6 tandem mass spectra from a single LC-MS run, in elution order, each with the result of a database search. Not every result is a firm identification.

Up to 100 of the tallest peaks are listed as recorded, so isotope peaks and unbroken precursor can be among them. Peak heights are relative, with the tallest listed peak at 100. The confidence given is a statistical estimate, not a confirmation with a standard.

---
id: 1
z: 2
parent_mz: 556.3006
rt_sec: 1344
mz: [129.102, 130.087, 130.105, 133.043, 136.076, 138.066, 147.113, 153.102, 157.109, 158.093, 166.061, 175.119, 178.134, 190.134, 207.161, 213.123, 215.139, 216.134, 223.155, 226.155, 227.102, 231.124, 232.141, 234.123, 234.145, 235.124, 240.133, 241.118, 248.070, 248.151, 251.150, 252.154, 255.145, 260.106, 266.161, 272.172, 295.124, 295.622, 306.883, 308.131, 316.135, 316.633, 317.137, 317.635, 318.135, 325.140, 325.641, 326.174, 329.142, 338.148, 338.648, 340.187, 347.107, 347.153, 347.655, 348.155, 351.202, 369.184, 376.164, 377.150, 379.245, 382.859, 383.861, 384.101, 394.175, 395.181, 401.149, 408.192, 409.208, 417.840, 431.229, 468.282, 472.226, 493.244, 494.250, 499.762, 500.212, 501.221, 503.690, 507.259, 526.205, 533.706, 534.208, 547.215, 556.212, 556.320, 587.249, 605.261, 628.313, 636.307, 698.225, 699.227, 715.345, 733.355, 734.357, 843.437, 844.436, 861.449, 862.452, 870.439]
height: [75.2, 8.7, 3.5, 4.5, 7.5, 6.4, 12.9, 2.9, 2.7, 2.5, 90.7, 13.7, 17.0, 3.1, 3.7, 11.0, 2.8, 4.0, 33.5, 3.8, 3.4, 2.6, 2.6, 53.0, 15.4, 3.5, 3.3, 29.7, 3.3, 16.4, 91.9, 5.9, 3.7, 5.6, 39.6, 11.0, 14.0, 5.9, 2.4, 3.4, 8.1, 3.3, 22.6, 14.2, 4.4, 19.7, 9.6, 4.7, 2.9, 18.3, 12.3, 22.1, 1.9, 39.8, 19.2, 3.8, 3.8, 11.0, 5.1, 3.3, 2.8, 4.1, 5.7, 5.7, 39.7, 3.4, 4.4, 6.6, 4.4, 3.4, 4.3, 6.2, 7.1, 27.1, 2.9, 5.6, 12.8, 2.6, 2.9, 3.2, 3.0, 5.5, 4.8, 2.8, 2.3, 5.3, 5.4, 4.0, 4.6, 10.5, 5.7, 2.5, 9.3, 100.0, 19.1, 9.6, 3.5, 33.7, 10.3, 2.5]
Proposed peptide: IHKPE(me)VC(cam)SK
Conf.: high
Explained peaks:
129.10	y_1-H2O
130.09	y_1-NH3
130.11	y_1-H2O isotope
133.04	C(cam) immonium
147.11	y_1
216.13	y_2-H2O
223.16	a_2
234.15	y_2
251.15	b_2
252.15	b_2 isotope
340.19	internal-PE(me)V
351.20	b_6-NH3^2
376.16	y_3-H2O
377.15	y_3-NH3
379.25	b_3
394.18	y_3
395.18	y_3 isotope
431.23	y_7^2
468.28	internal-KPE(me)V
493.24	y_4
494.25	y_4 isotope
499.76	y_8^2
587.25	internal-PE(me)VC(cam)S
636.31	y_5
715.35	y_6-H2O
733.36	y_6
734.36	y_6 isotope
843.44	y_7-H2O
844.44	y_7-H2O isotope
861.45	y_7
862.45	y_7 isotope

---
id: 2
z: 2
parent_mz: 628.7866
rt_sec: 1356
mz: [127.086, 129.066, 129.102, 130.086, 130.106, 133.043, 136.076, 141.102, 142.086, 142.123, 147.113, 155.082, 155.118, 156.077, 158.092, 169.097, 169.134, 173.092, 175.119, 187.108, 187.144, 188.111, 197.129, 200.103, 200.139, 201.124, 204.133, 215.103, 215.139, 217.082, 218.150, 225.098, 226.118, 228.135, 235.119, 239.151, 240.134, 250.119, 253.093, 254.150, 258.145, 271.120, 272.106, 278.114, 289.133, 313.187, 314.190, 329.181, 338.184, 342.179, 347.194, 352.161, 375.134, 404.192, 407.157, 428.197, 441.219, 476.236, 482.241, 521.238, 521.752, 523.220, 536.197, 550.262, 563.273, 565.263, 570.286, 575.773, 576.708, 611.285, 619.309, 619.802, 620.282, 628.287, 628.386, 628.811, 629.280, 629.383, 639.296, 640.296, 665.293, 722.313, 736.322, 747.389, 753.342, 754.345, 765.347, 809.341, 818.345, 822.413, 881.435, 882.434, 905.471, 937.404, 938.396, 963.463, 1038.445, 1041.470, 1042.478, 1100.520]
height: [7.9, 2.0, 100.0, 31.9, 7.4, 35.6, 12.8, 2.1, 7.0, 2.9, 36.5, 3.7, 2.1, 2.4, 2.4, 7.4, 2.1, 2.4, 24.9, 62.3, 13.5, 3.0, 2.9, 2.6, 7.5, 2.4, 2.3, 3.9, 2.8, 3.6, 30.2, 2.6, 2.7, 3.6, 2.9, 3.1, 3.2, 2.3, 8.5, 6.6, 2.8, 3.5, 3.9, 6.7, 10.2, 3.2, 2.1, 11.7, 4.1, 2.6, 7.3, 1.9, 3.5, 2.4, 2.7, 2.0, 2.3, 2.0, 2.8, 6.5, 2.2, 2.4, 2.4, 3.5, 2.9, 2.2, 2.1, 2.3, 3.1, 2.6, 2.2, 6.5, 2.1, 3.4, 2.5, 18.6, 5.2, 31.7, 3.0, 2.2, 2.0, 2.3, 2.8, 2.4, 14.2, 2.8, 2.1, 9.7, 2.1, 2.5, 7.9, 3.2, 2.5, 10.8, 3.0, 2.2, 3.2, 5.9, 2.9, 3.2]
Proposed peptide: DVC(cam)KNYEEAK isolated at M+1
Conf.: very high
Explained peaks:
129.10	y_1-H2O
130.09	y_1-NH3
130.11	y_1-H2O isotope
133.04	C(cam) immonium
136.08	Y immonium
147.11	y_1
187.11	a_2
188.11	a_2 isotope
200.14	y_2-H2O
201.12	y_2-NH3
215.10	b_2
218.15	y_2
329.18	y_3-H2O
347.19	y_3
375.13	b_3
407.16	internal-NYE
441.22	y_7^2
476.24	y_4
521.24	y_8^2
536.20	internal-NYEE
628.29	precursor^2
639.30	y_5
640.30	y_5 isotope
736.32	y_6-NH3
753.34	y_6
754.35	y_6 isotope
881.44	y_7
882.43	y_7 isotope
1041.47	y_8
1042.48	y_8 isotope

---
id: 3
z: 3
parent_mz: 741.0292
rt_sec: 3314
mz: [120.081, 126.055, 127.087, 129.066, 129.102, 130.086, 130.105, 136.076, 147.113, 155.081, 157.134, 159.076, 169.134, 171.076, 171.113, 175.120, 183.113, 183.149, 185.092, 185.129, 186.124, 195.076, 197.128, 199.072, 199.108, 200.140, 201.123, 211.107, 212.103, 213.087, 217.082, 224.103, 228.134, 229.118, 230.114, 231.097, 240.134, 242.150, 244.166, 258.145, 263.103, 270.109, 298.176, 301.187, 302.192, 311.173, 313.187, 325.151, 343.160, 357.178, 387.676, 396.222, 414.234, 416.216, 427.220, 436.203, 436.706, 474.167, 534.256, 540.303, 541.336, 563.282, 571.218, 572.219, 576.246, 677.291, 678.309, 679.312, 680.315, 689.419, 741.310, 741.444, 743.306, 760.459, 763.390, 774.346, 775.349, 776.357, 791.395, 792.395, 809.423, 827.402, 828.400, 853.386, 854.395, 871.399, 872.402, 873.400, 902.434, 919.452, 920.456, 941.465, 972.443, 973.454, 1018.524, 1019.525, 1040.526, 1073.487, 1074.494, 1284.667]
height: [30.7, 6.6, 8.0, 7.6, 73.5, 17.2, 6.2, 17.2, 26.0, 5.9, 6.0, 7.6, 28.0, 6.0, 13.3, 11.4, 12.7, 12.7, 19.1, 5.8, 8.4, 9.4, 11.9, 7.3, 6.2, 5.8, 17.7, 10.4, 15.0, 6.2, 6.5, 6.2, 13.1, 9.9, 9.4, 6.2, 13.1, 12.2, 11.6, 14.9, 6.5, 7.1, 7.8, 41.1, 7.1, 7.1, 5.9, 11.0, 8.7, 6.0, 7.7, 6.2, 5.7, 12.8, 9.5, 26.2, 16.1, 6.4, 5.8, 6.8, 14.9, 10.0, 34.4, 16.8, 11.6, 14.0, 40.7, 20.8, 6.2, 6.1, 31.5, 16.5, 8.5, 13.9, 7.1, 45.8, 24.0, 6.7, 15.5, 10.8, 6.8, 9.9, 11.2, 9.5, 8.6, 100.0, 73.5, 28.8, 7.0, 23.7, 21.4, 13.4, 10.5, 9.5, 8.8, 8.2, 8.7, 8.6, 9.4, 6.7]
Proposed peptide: KESAFDLQVQTTPPTC(cam)DGPK isolated at M+2
Conf.: very high
Explained peaks:
120.08	F immonium
127.09	internal-GP-CO
129.10	y_1-H2O
130.09	y_1-NH3
130.11	y_1-H2O isotope
147.11	y_1
155.08	internal-GP
159.08	internal-SA
171.11	internal-TP-CO
199.07	internal-ES-H2O
199.11	internal-TP
200.14	internal-QV-CO
201.12	internal-DL-CO
212.10	internal-QT-H2O
217.08	internal-ES
228.13	internal-QV
229.12	internal-DL
230.11	internal-QT
240.13	b_2-H2O
242.15	internal-LQ
244.17	y_2
258.15	b_2
263.10	internal-FD
270.11	internal-DGP
301.19	y_3
302.19	y_3 isotope
357.18	internal-DLQ
387.68	y_7^2
416.22	b_4
436.20	y_8^2
436.71	y_8^2 isotope
474.17	internal-PTC(cam)D
563.28	b_5
571.22	internal-PPTC(cam)D
572.22	internal-PPTC(cam)D isotope
576.25	y_5
677.29	y_6
678.31	b_6
679.31	b_6 isotope
680.32	b_6 2nd isotope
774.35	y_7
775.35	y_7 isotope
776.36	y_7 2nd isotope
791.40	b_7
792.40	b_7 isotope
853.39	y_8-H2O
854.40	y_8-H2O isotope
871.40	y_8
872.40	y_8 isotope
873.40	y_8 2nd isotope
902.43	b_16^2
919.45	b_8
920.46	b_8 isotope
972.44	y_9
973.45	y_9 isotope
1018.52	b_9
1019.53	b_9 isotope
1073.49	y_10
1074.49	y_10 isotope

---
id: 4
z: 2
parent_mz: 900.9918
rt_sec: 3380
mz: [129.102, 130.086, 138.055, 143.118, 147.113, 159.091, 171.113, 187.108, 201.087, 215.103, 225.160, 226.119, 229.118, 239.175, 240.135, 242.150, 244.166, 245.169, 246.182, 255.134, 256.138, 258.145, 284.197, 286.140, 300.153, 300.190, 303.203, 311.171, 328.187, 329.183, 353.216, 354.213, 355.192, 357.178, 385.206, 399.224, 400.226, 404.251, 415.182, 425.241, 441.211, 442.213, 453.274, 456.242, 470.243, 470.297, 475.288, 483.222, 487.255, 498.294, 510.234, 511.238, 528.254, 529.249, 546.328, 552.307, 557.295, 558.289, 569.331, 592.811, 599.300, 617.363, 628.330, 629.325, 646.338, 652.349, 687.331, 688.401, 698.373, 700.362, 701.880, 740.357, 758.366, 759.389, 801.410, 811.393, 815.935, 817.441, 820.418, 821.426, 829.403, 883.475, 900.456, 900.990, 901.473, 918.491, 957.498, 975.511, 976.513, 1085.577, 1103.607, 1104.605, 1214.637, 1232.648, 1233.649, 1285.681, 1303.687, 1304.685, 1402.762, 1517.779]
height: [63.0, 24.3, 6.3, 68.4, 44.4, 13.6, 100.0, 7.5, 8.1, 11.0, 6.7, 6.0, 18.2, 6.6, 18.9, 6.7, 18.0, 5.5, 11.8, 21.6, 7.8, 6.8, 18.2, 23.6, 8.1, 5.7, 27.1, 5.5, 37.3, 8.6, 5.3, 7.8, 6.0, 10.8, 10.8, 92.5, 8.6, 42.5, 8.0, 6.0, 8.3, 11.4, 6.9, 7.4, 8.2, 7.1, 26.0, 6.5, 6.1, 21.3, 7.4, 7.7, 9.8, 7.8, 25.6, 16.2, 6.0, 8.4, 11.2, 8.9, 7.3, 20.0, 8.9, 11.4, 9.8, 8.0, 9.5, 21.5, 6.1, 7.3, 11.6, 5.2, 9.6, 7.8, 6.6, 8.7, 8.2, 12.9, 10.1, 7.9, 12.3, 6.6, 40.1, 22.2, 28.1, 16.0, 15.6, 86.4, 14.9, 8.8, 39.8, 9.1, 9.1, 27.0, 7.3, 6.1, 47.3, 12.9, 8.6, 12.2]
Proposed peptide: AVLDVAEKGTEAAAATGVK
Conf.: moderate
Explained peaks:
129.10	y_1-H2O
130.09	y_1-NH3
143.12	a_2
147.11	y_1
171.11	b_2
187.11	internal-DV-CO
201.09	internal-AE
215.10	internal-DV
229.12	internal-LD
240.14	internal-EK-H2O
246.18	y_2
258.15	internal-EK
284.20	b_3
286.14	internal-DVA
300.15	internal-VAE
303.20	y_3
311.17	internal-AEK-H2O
328.19	internal-VLD
329.18	internal-AEK
399.22	b_4
400.23	b_4 isotope
404.25	y_4
415.18	internal-DVAE
470.30	a_5
475.29	y_5
498.29	b_5
546.33	y_6
552.31	y_12^2
557.30	b_11^2
569.33	b_6
592.81	b_12^2
617.36	y_7
628.33	b_13^2
652.35	y_14^2
688.40	y_8
698.37	b_7
701.88	y_15^2
759.39	y_16^2
815.94	y_17^2
817.44	y_9
900.99	precursor^2
918.49	y_10
957.50	y_11-H2O
975.51	y_11
976.51	y_11 isotope
1103.61	y_12
1104.61	y_12 isotope
1214.64	y_13-H2O
1232.65	y_13
1233.65	y_13 isotope
1285.68	y_14-H2O
1303.69	y_14
1304.69	y_14 isotope
1402.76	y_15
1517.78	y_16

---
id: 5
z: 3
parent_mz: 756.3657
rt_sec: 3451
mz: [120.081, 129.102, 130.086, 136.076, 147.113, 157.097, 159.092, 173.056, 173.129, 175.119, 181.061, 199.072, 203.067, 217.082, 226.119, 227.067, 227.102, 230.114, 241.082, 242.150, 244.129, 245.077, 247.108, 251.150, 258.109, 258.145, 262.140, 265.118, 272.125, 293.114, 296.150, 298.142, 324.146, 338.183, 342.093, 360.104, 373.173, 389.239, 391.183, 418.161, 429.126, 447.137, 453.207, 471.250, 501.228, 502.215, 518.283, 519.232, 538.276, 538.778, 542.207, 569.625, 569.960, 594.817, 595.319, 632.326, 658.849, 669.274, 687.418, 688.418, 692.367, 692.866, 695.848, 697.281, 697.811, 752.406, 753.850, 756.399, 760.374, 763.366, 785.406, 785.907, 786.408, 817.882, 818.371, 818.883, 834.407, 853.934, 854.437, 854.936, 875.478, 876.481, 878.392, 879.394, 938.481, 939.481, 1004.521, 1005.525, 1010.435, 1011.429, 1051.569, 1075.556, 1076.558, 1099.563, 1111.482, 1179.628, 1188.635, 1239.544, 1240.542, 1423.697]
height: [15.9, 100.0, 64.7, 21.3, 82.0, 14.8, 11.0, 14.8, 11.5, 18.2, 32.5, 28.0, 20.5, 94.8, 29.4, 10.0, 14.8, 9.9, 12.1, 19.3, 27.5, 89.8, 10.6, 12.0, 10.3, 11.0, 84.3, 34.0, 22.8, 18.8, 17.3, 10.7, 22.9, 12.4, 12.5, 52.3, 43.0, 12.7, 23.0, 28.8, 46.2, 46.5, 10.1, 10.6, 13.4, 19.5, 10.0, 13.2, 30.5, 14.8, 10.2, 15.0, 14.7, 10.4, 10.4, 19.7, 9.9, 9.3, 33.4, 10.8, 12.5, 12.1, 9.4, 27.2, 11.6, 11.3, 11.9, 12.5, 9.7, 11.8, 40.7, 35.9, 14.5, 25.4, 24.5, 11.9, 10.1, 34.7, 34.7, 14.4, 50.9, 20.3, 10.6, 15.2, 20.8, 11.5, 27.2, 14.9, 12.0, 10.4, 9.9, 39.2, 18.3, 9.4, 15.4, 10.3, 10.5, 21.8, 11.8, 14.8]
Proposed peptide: DEDSIHWQRPEIQLQEDK isolated at M+1
Conf.: very high
Explained peaks:
129.10	y_1-H2O
130.09	y_1-NH3
147.11	y_1
159.09	W immonium
203.07	internal-DS
217.08	a_2
227.07	b_2-H2O
227.10	internal-PE
230.11	internal-QE-CO
242.15	internal-IQ
244.13	y_2-H2O
245.08	b_2
251.15	internal-IH
258.11	internal-QE
262.14	y_2
296.15	internal-HW-CO
324.15	internal-HW
338.18	internal-SIH
342.09	b_3-H2O
360.10	b_3
373.17	y_3-H2O
391.18	y_3
429.13	b_4-H2O
447.14	b_4
453.21	internal-DSIH
471.25	internal-WQR
501.23	y_4-H2O
502.22	y_4-NH3
542.21	b_5-H2O
632.33	y_5
692.37	y_11^2
692.87	y_11^2 isotope
697.28	b_6
753.85	b_12^2
785.41	y_12^2
785.91	y_12^2 isotope
786.41	y_12^2 2nd isotope
817.88	b_13^2
853.93	y_13^2
854.44	y_13^2 isotope
854.94	y_13^2 2nd isotope
1099.56	y_9

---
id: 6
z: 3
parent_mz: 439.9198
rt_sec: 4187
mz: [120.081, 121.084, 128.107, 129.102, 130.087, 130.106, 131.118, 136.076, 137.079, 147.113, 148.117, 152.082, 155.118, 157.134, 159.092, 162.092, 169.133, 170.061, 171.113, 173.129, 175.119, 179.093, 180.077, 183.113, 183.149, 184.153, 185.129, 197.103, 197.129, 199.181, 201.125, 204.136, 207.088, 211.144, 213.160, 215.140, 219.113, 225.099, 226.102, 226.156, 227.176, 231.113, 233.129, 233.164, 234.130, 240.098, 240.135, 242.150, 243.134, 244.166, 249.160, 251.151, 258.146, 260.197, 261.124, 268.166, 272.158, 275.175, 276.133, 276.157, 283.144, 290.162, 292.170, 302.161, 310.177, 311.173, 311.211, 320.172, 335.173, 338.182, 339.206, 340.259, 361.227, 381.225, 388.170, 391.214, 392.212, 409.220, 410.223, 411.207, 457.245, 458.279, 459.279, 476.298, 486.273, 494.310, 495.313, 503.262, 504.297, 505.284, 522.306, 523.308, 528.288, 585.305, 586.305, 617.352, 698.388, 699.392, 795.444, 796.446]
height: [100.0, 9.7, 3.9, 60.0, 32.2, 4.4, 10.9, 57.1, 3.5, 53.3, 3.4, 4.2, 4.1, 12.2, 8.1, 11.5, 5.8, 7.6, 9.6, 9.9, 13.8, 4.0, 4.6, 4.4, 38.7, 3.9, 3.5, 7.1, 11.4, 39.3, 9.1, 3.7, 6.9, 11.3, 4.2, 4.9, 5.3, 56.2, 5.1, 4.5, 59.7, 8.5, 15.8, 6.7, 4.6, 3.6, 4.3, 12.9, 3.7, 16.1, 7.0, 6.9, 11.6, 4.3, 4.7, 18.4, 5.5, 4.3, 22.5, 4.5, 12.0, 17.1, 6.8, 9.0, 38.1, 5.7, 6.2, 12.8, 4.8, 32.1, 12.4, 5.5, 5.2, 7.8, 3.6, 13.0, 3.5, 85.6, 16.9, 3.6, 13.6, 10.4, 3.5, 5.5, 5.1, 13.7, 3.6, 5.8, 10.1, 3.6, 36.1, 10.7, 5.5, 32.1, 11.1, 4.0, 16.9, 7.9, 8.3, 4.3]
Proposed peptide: HSIAIPLGAFYK isolated at M+1
Conf.: very high
Explained peaks:
120.08	F immonium
121.08	F immonium isotope
129.10	y_1-H2O
130.09	y_1-NH3
130.11	y_1-H2O isotope
136.08	Y immonium
137.08	Y immonium isotope
147.11	y_1
148.12	y_1 isotope
157.13	internal-IA-CO
171.11	internal-LG
173.13	internal-SI-CO
183.11	internal-SI-H2O
183.15	internal-IP-CO
184.15	internal-IP-CO isotope
185.13	internal-IA
197.10	a_2
201.13	internal-SI
207.09	b_2-H2O
211.14	internal-IP
219.11	internal-AF
225.10	b_2
226.10	b_2 isotope
242.15	internal-LGA
268.17	internal-PLG
276.13	internal-GAF
310.18	y_2
320.17	b_3-H2O
338.18	b_3
339.21	internal-PLGA
381.23	a_4
391.21	b_4-H2O
409.22	b_4
410.22	b_4 isotope
457.25	y_3
486.27	internal-PLGAF
494.31	a_5
495.31	a_5 isotope
504.30	b_5-H2O
522.31	b_5
523.31	b_5 isotope
528.29	y_4
585.31	y_5
586.31	y_5 isotope
698.39	y_6
699.39	y_6 isotope
795.44	y_7
796.45	y_7 isotope

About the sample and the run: Peptides were produced with trypsin as the protease. Mass spectrometer: Q Exactive. Fragmentation method: HCD.